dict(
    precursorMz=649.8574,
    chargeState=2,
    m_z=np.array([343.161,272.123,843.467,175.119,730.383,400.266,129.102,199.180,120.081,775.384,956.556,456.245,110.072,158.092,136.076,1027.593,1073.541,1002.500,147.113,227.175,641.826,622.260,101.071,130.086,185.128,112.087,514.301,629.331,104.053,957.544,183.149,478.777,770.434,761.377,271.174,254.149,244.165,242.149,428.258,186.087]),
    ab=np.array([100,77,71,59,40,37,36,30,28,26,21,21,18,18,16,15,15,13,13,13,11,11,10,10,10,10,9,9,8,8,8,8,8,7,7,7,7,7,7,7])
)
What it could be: {"[+43.0058]-DIAILTNDPKR": 0.75}
Observed mass: 1297.700 Da
Marked peaks:
175.12,y1
400.27,y3
629.33,y5
730.38,y6
843.47,y7
956.56,y8
478.78,y8^2
1027.59,y9
514.30,y9^2
272.12,b2
343.16,b3
456.25,b4
158.09,y1-NH3
185.13,int(IA)
199.18,int(IL-CO)
227.18,int(IL)
112.09,R-NH3 immonium

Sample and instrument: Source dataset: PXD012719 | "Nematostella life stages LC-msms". Organism of origin: Nematostella vectensis. Protease: trypsin. Analysis was carried out on Q Exactive. The peak lists were processed by MaxQuant, which moves fragments of known charge to their 1+ m/z.